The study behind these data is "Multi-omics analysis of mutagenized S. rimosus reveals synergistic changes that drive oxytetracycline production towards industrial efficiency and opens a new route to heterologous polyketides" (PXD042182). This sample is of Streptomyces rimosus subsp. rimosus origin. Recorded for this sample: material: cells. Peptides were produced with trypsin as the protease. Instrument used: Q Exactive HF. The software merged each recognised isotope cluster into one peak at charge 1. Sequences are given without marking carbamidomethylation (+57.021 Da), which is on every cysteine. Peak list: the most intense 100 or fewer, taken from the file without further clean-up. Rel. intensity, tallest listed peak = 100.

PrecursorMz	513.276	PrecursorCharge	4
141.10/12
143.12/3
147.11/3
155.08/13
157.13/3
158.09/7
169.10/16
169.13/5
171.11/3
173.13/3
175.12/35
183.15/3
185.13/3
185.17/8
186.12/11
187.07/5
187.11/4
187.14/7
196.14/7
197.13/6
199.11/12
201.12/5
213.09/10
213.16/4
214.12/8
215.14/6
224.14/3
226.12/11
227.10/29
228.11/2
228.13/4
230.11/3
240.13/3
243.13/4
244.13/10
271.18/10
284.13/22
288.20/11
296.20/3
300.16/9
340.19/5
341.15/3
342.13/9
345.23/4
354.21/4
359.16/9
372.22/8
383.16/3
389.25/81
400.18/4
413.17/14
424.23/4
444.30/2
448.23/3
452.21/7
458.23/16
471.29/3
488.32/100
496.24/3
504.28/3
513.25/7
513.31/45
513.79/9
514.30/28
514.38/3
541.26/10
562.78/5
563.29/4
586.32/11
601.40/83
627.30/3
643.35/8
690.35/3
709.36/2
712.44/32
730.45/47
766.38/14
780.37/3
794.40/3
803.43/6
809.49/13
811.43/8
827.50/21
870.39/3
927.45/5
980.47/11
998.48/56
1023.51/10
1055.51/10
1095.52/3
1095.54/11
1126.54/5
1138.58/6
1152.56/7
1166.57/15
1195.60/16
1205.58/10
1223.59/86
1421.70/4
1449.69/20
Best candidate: KDDVKPDEAPAGPELVTLR [near certain]
Chemical formula: C89H148N24O31
Calculated monoisotopic mass: 2049.0742 Da
Share of listed intensity explained: 74%
Backbone bonds with an ion: 15 of 18
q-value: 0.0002
Protein: Multifunctional 2-oxoglutarate metabolism enzyme (kgd, A0ABY3YYC2)
Residues: 150-168
Protein's organism: Streptomyces rimosus
Measured neutral mass: 2049.075 Da
Stretches of unproven order: K1-D2, P6-E8
Annotation: {"175.12": "y1", "288.20": "y2", "389.25": "y3", "488.32": "y4", "601.40": "y5", "730.45": "y6", "827.50": "y7", "244.13": "b2", "359.16": "b3", "458.23": "b4", "586.32": "b5", "927.45": "b8", "998.48": "b9", "1095.54": "b10", "1166.57": "b11", "1223.59": "b12", "1449.69": "b14", "158.09": "y1-NH3", "271.18": "y2-NH3", "372.22": "y3-NH3", "186.12": "y3-H2O++", "471.29": "y4-NH3", "712.44": "y6-H2O", "809.49": "y7-H2O", "226.12": "b2-H2O", "227.10": "b2-NH3", "341.15": "b3-H2O", "342.13": "b3-NH3", "980.47": "b9-H2O", "1205.58": "b12-H2O", "1138.58": "a11", "1195.60": "a12", "1421.70": "a14", "141.10": "int. AP-CO", "155.08": "int. GP", "169.10": "int. AP", "173.13": "int. VT-CO", "185.17": "int. LV-CO", "187.14": "int. TL-CO", "197.13": "int. TL-H2O", "201.12": "int. VT", "213.09": "int. PD", "213.16": "int. LV", "215.14": "int. TL", "240.13": "int. APA", "243.13": "int. EL", "340.19": "int. PEL", "413.17": "int. PDEA", "452.21": "int. PAGPE", "228.11": "b2-NH3 M+1"}